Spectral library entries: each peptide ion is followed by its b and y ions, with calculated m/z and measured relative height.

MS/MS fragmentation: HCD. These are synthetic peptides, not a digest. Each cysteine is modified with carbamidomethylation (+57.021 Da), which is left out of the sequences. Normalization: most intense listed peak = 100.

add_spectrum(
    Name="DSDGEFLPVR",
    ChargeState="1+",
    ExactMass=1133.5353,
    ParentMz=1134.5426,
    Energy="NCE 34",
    MZ=[175.119,318.093,371.240,375.115,484.324,504.157,631.393,651.226,760.435,764.310,817.457,861.362,932.484,1019.516],
    rel_int=[24,2,19,3,7,15,27,14,1,6,100,1,5,49],
    annotation=["y1","b3","y3","b4","y4","b5","y5","b6","y6","b7","y7","b8","y8","y9"]
)

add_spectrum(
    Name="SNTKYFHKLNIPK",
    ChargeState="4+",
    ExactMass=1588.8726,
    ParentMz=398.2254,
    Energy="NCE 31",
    MZ=[147.113,202.082,244.166,283.848,303.130,356.739,357.250,425.269,429.924,463.606,471.293,498.803,501.621,503.759,560.301,580.335,584.377,594.288,617.322,644.382,694.906,712.472,849.531,996.599,1159.662],
    rel_int=[41,14,100,2,1,8,8,36,5,27,6,14,7,2,2,35,15,3,7,21,14,13,5,2,1],
    annotation=["y1","b2","y2","y7 3+","b3","y6 2+","y3","y7 2+","y10 3+","y11 3+","y4","y8 2+","y12 3+","b8 2+","b9 2+","y9 2+","y5","b5","b10 2+","y10 2+","y11 2+","y6","y7","y8","y9"]
)

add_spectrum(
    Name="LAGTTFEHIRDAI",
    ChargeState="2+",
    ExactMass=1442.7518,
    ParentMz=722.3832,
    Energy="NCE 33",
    MZ=[132.102,185.128,203.139,242.150,343.198,362.709,427.230,474.267,500.764,551.288,587.351,601.812,621.317,630.323,656.836,665.841,724.410,853.453,857.415,970.499,1000.521,1101.569,1202.616,1241.627,1259.638,1330.675],
    rel_int=[12,50,9,35,11,13,7,62,23,32,47,18,42,72,37,60,100,74,12,6,84,76,16,8,54,17],
    annotation=["y1","b2","y2","b3","b4","y6 2+","y7 2+","y4","y8 2+","y9 2+","y5","y10 2+","b11 2+","y11 2+","b12 2+","y12 2+","y6","y7","b8","b9","y8","y9","y10","b11","y11","y12"]
)

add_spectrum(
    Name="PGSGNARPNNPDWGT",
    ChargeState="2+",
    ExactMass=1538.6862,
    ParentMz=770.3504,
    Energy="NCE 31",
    MZ=[120.066,155.081,177.087,242.114,299.135,363.166,413.178,483.231,484.215,531.757,575.246,589.271,640.316,682.311,710.821,851.412,900.385,965.455,1056.486,1127.523,1177.534,1241.566,1298.587,1363.614,1385.619,1442.641],
    rel_int=[2,7,3,5,2,12,4,18,3,7,18,100,22,20,19,8,6,38,4,2,47,3,3,2,5,6],
    annotation=["y1","b2","y2","b3","b4","y3","b5","b10 2+","b6","b11 2+","y5","b12 2+","b7","b13 2+","b14 2+","b9","y8","b10","y9","y10","b12","y11","y12","b13","y13","y14"]
)

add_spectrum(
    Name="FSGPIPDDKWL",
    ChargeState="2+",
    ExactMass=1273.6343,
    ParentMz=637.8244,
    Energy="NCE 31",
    MZ=[132.102,235.108,292.129,318.181,387.195,389.182,446.276,492.263,502.266,520.774,561.303,676.330,773.383,886.467,957.468,983.520,1040.541,1127.573,1143.547],
    rel_int=[13,9,3,7,8,4,6,3,9,4,6,4,100,4,5,4,10,6,3],
    annotation=["y1","b2","b3","y2","y6 2+","b4","y3","y8 2+","b5","y9 2+","y4","y5","y6","y7","b9","y8","y9","y10","b10"]
)

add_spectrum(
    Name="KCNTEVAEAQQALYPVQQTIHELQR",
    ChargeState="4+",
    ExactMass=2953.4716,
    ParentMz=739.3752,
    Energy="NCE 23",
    MZ=[175.119,402.189,450.249,466.711,502.229,504.604,566.259,608.664,630.288,633.266,651.350,665.806,674.870,722.348,732.334,756.402,803.372,803.880,812.944,848.462,912.492,932.414,976.521,1003.451,1131.510],
    rel_int=[4,8,8,19,15,8,8,4,23,8,4,38,100,8,23,85,19,4,77,85,46,23,15,15,4],
    annotation=["y1","b7 2+","y11 3+","b8 2+","b9 2+","y12 3+","b10 2+","y15 3+","b11 2+","b5","y16 3+","b12 2+","y11 2+","b13 2+","b6","y12 2+","b7","b14 2+","y13 2+","y14 2+","y15 2+","b8","y16 2+","b9","b10"]
)

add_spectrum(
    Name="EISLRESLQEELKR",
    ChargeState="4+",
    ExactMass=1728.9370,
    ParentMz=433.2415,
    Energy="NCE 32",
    MZ=[175.119,208.653,243.134,273.174,303.214,337.695,401.725,416.298,429.905,458.267,467.600,496.611,501.783,534.305,545.341,566.304,599.351,644.354,674.383,700.896,744.412,802.442],
    rel_int=[28,9,2,2,20,6,8,34,23,14,19,100,5,3,46,3,8,6,84,3,5,23],
    annotation=["y1","y3 2+","b2","y4 2+","y2","y5 2+","y6 2+","y3","y10 3+","y7 2+","y11 3+","y12 3+","y8 2+","y13 3+","y4","y9 2+","b5","y10 2+","y5","y11 2+","y12 2+","y6"]
)

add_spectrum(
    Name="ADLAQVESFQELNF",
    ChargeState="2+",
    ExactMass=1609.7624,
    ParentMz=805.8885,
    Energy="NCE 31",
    MZ=[166.086,187.071,280.129,300.155,371.193,393.213,499.251,522.256,598.320,650.314,727.362,797.383,814.394,961.463,1089.521,1218.564],
    rel_int=[39,9,95,100,72,11,67,7,62,12,39,15,20,19,14,28],
    annotation=["y1","b2","y2","b3","b4","y3","b5","y4","b6","y5","b7","y6","b8","b9","b10","b11"]
)

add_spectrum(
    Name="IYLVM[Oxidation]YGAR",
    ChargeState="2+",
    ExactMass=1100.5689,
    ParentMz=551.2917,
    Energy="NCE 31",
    MZ=[175.119,246.156,277.155,303.178,307.142,356.676,390.239,413.218,466.241,489.307,494.750,613.276,712.345,825.429,988.492],
    rel_int=[3,2,74,9,2,6,15,5,20,1,3,48,65,100,31],
    annotation=["y1","y2","b2","y3","y5 2+","y6 2+","b3","y7 2+","y4","b4","y8 2+","y5","y6","y7","y8"]
)

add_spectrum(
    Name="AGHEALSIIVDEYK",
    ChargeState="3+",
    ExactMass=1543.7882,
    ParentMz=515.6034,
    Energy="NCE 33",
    MZ=[147.113,266.125,310.176,327.161,333.664,383.703,390.206,395.167,439.219,466.204,554.246,579.289,653.314,666.321,766.398,779.405,879.482,892.489,966.514],
    rel_int=[13,9,50,4,5,5,2,19,17,29,59,30,100,54,55,20,5,3,2],
    annotation=["y1","b3","y2","y5 2+","b7 2+","y6 2+","b8 2+","b4","y3","b5","y4","b6","y5","b7","y6","b8","y7","b9","y8"]
)

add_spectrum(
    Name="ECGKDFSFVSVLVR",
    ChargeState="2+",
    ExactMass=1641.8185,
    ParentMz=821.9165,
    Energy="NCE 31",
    MZ=[175.119,274.187,290.081,347.102,387.271,475.197,486.340,573.372,590.224,648.869,672.440,677.380,737.292,757.395,819.509,824.324,906.541,971.393,1053.609,1070.461,1168.636,1256.562,1296.731,1353.753],
    rel_int=[29,10,22,7,25,4,10,50,18,15,34,26,10,27,46,4,82,2,66,3,100,1,6,25],
    annotation=["y1","y2","b2","b3","y3","b4","y4","y5","b5","y11 2+","y6","y12 2+","b6","y13 2+","y7","b7","y8","b8","y9","b9","y10","b11","y11","y12"]
)

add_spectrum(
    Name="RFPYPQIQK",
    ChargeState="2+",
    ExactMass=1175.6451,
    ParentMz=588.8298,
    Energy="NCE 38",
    MZ=[147.113,275.171,282.650,304.177,331.176,388.255,395.206,401.230,564.293,613.367,661.346,789.404,873.483,902.488,1030.547],
    rel_int=[38,8,1,11,3,3,5,3,100,7,6,73,3,15,7],
    annotation=["y1","y2","b4 2+","b2","b5 2+","y3","b6 2+","b3","b4","y5","b5","b6","y7","b7","b8"]
)